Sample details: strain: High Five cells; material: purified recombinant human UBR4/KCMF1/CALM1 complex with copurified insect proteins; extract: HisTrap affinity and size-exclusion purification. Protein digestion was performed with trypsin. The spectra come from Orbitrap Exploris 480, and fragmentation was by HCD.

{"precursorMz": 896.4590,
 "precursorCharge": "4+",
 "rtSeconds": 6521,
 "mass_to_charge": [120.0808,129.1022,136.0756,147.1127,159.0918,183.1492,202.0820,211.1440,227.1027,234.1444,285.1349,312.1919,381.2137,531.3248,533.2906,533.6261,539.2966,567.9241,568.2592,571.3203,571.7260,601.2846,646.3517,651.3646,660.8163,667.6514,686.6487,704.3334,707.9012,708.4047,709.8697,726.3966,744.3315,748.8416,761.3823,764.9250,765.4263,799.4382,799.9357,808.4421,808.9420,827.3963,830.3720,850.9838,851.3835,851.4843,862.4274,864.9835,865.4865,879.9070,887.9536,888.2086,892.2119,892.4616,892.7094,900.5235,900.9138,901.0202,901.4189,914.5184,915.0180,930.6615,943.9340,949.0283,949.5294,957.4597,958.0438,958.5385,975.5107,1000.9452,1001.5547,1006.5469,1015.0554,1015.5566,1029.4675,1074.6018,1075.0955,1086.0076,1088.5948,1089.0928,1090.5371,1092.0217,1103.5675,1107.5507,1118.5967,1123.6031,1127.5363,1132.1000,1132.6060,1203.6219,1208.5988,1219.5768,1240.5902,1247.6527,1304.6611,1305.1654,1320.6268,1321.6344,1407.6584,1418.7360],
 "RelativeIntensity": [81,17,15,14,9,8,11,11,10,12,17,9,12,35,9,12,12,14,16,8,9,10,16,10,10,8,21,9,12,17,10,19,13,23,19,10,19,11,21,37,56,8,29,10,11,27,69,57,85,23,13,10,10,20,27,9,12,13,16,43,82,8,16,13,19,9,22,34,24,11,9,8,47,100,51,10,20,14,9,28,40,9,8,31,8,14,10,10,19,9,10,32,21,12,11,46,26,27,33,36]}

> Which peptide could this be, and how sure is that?
AIRAVIMRENFINSIVSNFSTEDITDDVREK
Certainty: almost certain
Lower-ranked matches: none found

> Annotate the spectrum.
120.08 (imm. F); 129.10 (y1-H2O); 147.11 (y1); 531.32 (y4); 539.30 (b14+++); 601.28 (y10-H2O++); 646.35 (y5); 651.36 (b11++); 660.82 (y11++); 704.33 (y12++); 707.90 (b12++); 708.40 (b12++ M+1); 761.38 (y6); 764.93 (b13++); 799.44 (b14-H2O++); 799.94 (b14-H2O++ M+1); 808.44 (b14++); 808.94 (b14++ M+1); 862.43 (y7); 864.98 (b15++); 865.49 (b15++ M+1); 892.21 (prec-NH3++++); 892.46 (prec-NH3++++ M+1); 892.71 (prec-NH3++++ M+2); 914.52 (b16++); 915.02 (b16++ M+1); 949.03 (b17-H2O++); 949.53 (b17-H2O++ M+1); 975.51 (y8); 1006.55 (b18-NH3++); 1015.06 (b18++); 1015.56 (b18++ M+1); 1088.59 (b19++); 1090.54 (y9); 1132.10 (b20++); 1132.61 (b20++ M+1); 1219.58 (y10); 1304.66 (b23++); 1320.63 (y11); 1321.63 (y11 M+1); 1407.66 (y12)

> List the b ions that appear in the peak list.
b11, b12, b13, b14, b15, b16, b18, b19, b20 and b23.

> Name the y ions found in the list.
y1, y4, y5, y6, y7, y8, y9, y10, y11 and y12.